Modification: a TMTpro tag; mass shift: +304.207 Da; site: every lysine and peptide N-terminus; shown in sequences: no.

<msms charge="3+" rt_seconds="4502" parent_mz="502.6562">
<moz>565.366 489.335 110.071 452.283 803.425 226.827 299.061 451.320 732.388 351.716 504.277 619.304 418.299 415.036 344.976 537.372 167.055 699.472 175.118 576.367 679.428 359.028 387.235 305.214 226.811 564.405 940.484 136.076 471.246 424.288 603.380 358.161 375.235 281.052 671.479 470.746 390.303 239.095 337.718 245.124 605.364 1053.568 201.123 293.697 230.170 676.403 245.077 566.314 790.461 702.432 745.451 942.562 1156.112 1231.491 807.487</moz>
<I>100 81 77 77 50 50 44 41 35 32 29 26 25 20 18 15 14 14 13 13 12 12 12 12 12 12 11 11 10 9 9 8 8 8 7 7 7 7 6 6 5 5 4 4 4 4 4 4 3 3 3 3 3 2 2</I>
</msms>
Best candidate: IAPLQDLK
Confidence in the match: confident, 99%
Mods: only the fixed ones; Elemental formula: C57[13C]14H122N12[15N]4O18; Matched intensity: 22%; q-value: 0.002; Protein: Fimbrial assembly protein (pilQ, Q6MPI6); Position in protein: 382-389; Taxon: Bdellovibrio bacteriovorus; Observed mass: 1504.947 Da; Residues whose order the peaks leave open: P3-L4
Matched peaks:
ion	m/z
cleaved tag	305.214
a1	390.303
b1	418.299
y1	451.320
b2	489.335
y2	564.405
a4	671.479
y3	679.428
b4	699.472
y4-17	790.461
y4	807.487
b6	942.562
Likely co-fragmented peptide: FIHALDELSR (3+, m/z 502.29): y1 175.118, y3 375.235, y4 504.277, b2 565.366, y5 619.304, y6 732.388, y7 803.425, y8 940.484, y9 1053.568

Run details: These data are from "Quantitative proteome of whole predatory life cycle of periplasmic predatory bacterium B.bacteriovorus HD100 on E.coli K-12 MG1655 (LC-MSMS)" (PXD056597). In terms of species, the sample is from Bdellovibrio bacteriovorus HD100. Proteolysis was carried out with trypsin. These spectra were measured on Orbitrap Fusion Lumos.